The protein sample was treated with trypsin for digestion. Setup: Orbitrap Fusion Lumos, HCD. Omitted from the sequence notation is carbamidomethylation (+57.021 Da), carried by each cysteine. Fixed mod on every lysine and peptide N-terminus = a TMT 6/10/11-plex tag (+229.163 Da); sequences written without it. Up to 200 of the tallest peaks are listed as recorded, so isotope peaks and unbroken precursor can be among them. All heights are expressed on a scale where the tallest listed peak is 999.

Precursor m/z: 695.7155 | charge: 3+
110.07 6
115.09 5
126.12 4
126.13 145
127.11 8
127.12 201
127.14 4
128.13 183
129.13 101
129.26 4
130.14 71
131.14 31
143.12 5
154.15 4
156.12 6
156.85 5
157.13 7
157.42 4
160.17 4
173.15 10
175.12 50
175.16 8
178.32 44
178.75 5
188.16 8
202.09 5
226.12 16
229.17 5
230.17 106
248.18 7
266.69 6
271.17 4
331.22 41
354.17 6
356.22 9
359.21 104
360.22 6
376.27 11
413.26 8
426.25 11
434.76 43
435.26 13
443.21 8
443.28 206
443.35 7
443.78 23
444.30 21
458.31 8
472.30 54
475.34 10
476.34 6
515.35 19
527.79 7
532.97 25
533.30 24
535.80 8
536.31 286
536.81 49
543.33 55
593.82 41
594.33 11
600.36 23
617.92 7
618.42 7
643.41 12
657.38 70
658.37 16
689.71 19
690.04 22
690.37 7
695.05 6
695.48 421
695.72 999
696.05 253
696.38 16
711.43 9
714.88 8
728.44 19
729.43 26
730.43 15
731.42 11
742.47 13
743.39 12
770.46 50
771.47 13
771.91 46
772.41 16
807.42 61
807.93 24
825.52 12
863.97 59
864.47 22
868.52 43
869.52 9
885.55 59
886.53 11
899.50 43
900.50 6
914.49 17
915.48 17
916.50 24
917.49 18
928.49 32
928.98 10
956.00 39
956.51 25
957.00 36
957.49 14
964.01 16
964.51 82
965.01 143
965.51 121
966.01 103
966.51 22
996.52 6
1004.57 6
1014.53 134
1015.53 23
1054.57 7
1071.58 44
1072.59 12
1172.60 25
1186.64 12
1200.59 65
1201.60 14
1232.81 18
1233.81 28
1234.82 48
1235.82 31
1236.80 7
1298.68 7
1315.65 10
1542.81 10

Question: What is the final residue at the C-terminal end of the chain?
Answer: The residue is arginine (R).

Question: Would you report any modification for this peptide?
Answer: No, none to report.

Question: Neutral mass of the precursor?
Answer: 2084.125 Da, obtained as 3 × (m/z − 1.00728).

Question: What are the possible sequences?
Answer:
  ELAGGLEDGEPQQKR (99%)

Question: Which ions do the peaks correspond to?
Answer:
ion	m/z
p³⁺	695.72
y7²⁺	536.31
p³⁺+i	696.05
y5²⁺	443.28
reporter	127.12
reporter	128.13
reporter	126.13
b8	1014.53
intact tag	230.17
b1	359.21
reporter	129.13
reporter	130.14
b5	657.38
b10	1200.59
y13²⁺	807.42
y5	885.55
y14²⁺	863.97
b3	543.33
b2	472.30
y1	175.12
b6	770.46
y7²⁺+i	536.81
y12²⁺	771.91
y5-NH3	868.52
b7	899.50
y5-NH3²⁺	434.76
a1	331.22
y8²⁺	593.82
reporter	131.14
a10	1172.60
y13²⁺+i	807.93
y5²⁺+i	443.78
b8+i	1015.53
b4	600.36
y14²⁺+i	864.47
p-H2O³⁺+i	690.04
a2	444.30
p-H2O³⁺	689.71
y12²⁺+i	772.41
p³⁺+2i	696.38
int(PQ)	226.12
b10+i	1201.60
b6+i	771.47
y5-NH3²⁺+i	435.26
a6	742.47
y8	1186.64
y11²⁺	743.39
y3-NH3	643.41
y8²⁺+i	594.33
y12	1542.81
int(PQQK)	711.43
y5-NH3+i	869.52
y10²⁺	714.88
p-H2O³⁺+2i	690.37
y7-NH3	1054.57
y7-NH3²⁺	527.79
b8-H2O	996.52
b7+i	900.50
b1+i	360.22
y2²⁺	266.69
reporter	126.12